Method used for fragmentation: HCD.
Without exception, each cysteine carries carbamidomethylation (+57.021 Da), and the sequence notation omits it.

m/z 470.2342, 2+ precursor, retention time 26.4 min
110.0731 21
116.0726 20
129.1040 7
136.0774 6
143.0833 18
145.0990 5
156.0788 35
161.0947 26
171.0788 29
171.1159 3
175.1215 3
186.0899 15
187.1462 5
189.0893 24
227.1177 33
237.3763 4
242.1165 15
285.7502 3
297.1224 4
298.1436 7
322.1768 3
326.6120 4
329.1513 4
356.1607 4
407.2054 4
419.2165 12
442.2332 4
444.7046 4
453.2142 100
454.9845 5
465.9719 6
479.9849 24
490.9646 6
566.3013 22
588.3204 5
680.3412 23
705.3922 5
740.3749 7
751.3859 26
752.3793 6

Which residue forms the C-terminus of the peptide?
It is histidine (H).

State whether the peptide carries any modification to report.
Modifications to report: none.

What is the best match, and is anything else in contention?
STANLPEAH (0.99)

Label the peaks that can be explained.
| m/z | ion |
|---|---|
| 156.0788 | y1 |
| 227.1177 | y2 |
| 356.1607 | y3 |
| 453.2142 | y4 |
| 566.3013 | y5 |
| 680.3412 | y6 |
| 751.3859 | y7 |
| 189.0893 | b2 |
| 171.0788 | b2-H2O |
| 242.1165 | b3-H2O |
| 161.0947 | a2 |
| 186.0899 | int. AN |
| 298.1436 | int. PEA |
| 110.0731 | Imm-H |

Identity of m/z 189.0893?
The ion b2 gives the peak at m/z 189.0893; it corresponds to the first 2 residues (ST), charge 1+.

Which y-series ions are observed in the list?
y1, y2, y3, y4, y5, y6 and y7.

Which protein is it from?
Testis-specific protein 10-interacting protein (TSGA10IP, Q3SY00), residues 150 to 158.

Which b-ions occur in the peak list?
b2.